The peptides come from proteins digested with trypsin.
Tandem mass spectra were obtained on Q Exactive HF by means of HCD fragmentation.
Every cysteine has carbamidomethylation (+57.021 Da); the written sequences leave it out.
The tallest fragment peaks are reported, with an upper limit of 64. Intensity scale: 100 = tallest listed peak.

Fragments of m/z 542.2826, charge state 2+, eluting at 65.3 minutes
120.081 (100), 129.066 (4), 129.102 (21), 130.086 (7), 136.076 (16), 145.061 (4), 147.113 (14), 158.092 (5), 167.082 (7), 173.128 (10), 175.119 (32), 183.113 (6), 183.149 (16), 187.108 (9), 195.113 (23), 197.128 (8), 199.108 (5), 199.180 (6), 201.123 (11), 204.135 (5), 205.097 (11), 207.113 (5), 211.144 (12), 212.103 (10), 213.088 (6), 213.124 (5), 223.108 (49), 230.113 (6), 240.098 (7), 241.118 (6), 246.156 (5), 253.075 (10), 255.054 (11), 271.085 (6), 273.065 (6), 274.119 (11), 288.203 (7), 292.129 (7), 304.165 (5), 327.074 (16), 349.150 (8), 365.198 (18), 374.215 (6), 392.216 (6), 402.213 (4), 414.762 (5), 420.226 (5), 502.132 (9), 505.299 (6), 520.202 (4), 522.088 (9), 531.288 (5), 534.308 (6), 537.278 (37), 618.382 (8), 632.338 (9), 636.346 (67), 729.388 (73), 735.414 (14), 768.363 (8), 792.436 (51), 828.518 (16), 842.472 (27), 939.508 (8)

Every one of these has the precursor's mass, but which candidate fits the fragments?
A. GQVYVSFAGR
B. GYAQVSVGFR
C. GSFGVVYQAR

GSFGVVYQAR, choice C. b and y ions with a match: 3 for A, 3 for B and 11 for C.

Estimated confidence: 0.99
Assigned peaks: imm F (120.081), y5 (636.346), y7 (792.436), y4 (537.278), y1 (175.119), imm Y (136.076), y6 (735.414), b3-H2O (274.119), internal-FG (205.097), y8 (939.508), b4 (349.150), b3 (292.129), y3 (374.215), y1-NH3 (158.092), internal-FGV (304.165), y2 (246.156), b2 (145.061)